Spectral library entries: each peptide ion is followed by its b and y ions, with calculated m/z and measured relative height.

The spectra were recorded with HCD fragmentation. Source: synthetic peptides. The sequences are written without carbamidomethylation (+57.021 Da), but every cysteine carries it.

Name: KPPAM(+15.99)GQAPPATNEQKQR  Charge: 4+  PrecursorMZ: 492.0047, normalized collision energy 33
175.119; 60 "y1+"
226.155; 40 "b2+"
271.144; 40 "b5++"
299.655; 20 "b6++"
303.178; 30 "y2+"
344.690; 10 "y5++"
357.856; 40 "y9+++"
363.684; 70 "b7++"
390.207; 330 "y10+++"
394.245; 60 "b4+"
399.202; 30 "b8++"
431.272; 20 "y3+"
452.236; 70 "y7++"
487.754; 90 "y8++"
536.281; 709 "y9++"
541.280; 50 "b5+"
559.331; 30 "y4+"
584.807; 999 "y10++"
612.972; 20 "y17+++"
620.326; 80 "y11++"
688.374; 20 "y5+"
726.360; 80 "b7+"
797.397; 110 "b8+"
802.417; 30 "y6+"
903.464; 40 "y7+"
974.501; 30 "y8+"
1071.554; 60 "y9+"

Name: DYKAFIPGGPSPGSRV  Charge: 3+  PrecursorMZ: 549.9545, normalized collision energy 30
118.086; 40 "y1+"
258.150; 270 "y5++"
279.098; 20 "b2+"
301.666; 30 "y6++"
350.193; 240 "y7++"
361.219; 20 "y3+"
369.695; 10 "b6++"
378.704; 50 "y8++"
407.193; 40 "b3+"
418.241; 110 "y4+"
446.732; 160 "b8++"
455.741; 829 "y10++"
475.243; 20 "b9++"
478.230; 80 "b4+"
512.283; 40 "y11++"
515.294; 999 "y5+"
602.326; 260 "y6+"
625.298; 240 "b5+"
685.383; 20 "y14++"
699.378; 290 "y7+"
738.382; 440 "b6+"
756.400; 120 "y8+"
813.421; 300 "y9+"
835.435; 10 "b7+"
892.456; 60 "b8+"
910.474; 110 "y10+"
949.478; 130 "b9+"

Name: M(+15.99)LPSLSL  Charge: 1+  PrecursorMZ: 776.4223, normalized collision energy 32
219.134; 90 "y2+"
261.127; 270 "b2+"
332.218; 80 "y3+"
358.180; 100 "b3+"
419.250; 40 "y4+"
445.212; 120 "b4+"
516.303; 999 "y5+"
558.296; 50 "b5+"
629.387; 20 "y6+"
645.328; 40 "b6+"

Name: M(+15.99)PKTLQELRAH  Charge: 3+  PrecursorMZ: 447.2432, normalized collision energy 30
156.077; 477 "y1+"
227.114; 114 "y2+"
245.095; 91 "b2+"
248.653; 636 "y4++"
313.174; 159 "y5++"
377.204; 272 "y6++"
383.215; 454 "y3+"
433.746; 159 "y7++"
474.238; 114 "b4+"
484.270; 613 "y8++"
496.299; 659 "y4+"
548.317; 545 "y9++"
557.308; 386 "b9++"
587.322; 227 "b5+"
592.826; 159 "b10++"
596.844; 749 "y10++"
625.342; 999 "y5+"
715.381; 91 "b6+"
753.400; 431 "y6+"
866.484; 114 "y7+"
967.532; 136 "y8+"

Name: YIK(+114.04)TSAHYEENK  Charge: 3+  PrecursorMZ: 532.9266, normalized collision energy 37
131.081; 20 "y2++"
147.113; 480 "y1+"
261.156; 999 "y2+"
277.155; 260 "b2+"
390.198; 300 "y3+"
410.185; 330 "y6++"
445.704; 120 "y7++"
458.238; 60 "b7++"
489.220; 190 "y8++"
539.744; 450 "y9++"
604.291; 170 "b9++"
660.813; 579 "y10++"
682.304; 959 "y5+"
778.409; 60 "b6+"
819.363; 569 "y6+"
890.400; 220 "y7+"
915.468; 60 "b7+"
977.432; 569 "y8+"
1078.480; 699 "y9+"
1207.574; 40 "b9+"

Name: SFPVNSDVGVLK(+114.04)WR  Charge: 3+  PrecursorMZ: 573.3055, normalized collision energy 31
175.119; 140 "y1+"
235.108; 350 "b2+"
302.172; 40 "y3++"
332.160; 40 "b3+"
358.714; 370 "y4++"
361.198; 509 "y2+"
408.248; 70 "y5++"
436.759; 70 "y6++"
486.293; 50 "y7++"
545.272; 10 "b5+"
587.322; 60 "y9++"
603.336; 799 "y3+"
644.344; 110 "y10++"
693.878; 40 "y11++"
716.420; 999 "y4+"
742.404; 899 "y12++"
815.489; 140 "y5+"
872.510; 719 "y6+"
903.421; 20 "b9+"
971.578; 200 "y7+"
1086.605; 100 "y8+"
1173.637; 130 "y9+"
1287.680; 230 "y10+"
1386.749; 20 "y11+"

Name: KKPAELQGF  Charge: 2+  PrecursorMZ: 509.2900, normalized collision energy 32
166.086; 999 "y1+"
223.108; 769 "y2+"
257.197; 320 "b2+"
334.211; 90 "b6++"
351.166; 110 "y3+"
398.240; 100 "b7++"
426.751; 70 "b8++"
464.250; 40 "y4+"
554.330; 230 "b5+"
667.414; 370 "b6+"
761.383; 310 "y7+"
795.472; 360 "b7+"
852.494; 150 "b8+"
889.478; 70 "y8+"

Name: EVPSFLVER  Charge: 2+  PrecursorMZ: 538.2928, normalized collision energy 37
175.119; 210 "y1+"
229.118; 70 "b2+"
304.162; 80 "y2+"
403.230; 220 "y3+"
424.237; 190 "y7++"
516.314; 330 "y4+"
663.382; 529 "y5+"
673.356; 10 "b6+"
750.414; 999 "y6+"
847.467; 799 "y7+"

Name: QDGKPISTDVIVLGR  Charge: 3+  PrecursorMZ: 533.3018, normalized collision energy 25
175.119; 19 "y1+"
222.650; 57 "y4++"
232.140; 170 "y2+"
244.093; 38 "b2+"
279.192; 132 "y5++"
328.726; 38 "y6++"
345.224; 452 "y3+"
444.293; 999 "y4+"
471.730; 226 "b9++"
521.264; 283 "b10++"
557.377; 848 "y5+"
577.806; 113 "b11++"
585.348; 57 "y11++"
627.340; 38 "b12++"
656.445; 170 "y6+"
677.906; 113 "y13++"
735.420; 75 "y14++"
771.472; 132 "y7+"
872.520; 38 "y8+"
942.453; 94 "b9+"
959.552; 38 "y9+"
1041.521; 132 "b10+"

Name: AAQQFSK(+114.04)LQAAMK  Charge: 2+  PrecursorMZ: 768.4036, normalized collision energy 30
143.081; 250 "b2+"
147.113; 350 "y1+"
271.140; 480 "b3+"
278.153; 290 "y2+"
349.190; 280 "y3+"
399.199; 340 "b4+"
420.228; 460 "y4+"
546.267; 190 "b5+"
548.286; 340 "y5+"
569.308; 100 "y9++"
661.370; 480 "y6+"
697.366; 90 "y11++"
903.508; 370 "y7+"
990.540; 999 "y8+"
1137.609; 909 "y9+"
1265.667; 320 "y10+"

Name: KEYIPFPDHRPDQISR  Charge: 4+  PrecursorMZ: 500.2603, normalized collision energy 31
175.119; 50 "y1+"
258.145; 50 "b2+"
316.176; 30 "b5++"
336.849; 20 "y8+++"
375.235; 10 "y3+"
407.543; 220 "y10+++"
421.208; 30 "b3+"
436.241; 20 "y7++"
488.916; 50 "y12+++"
503.294; 100 "y4+"
504.770; 899 "y8++"
534.292; 500 "b4+"
562.284; 120 "y9++"
610.810; 999 "y10++"
618.321; 10 "y5+"
631.345; 130 "b5+"
684.344; 90 "y11++"
715.373; 60 "y6+"
732.871; 130 "y12++"
778.413; 50 "b6+"
789.413; 10 "y13++"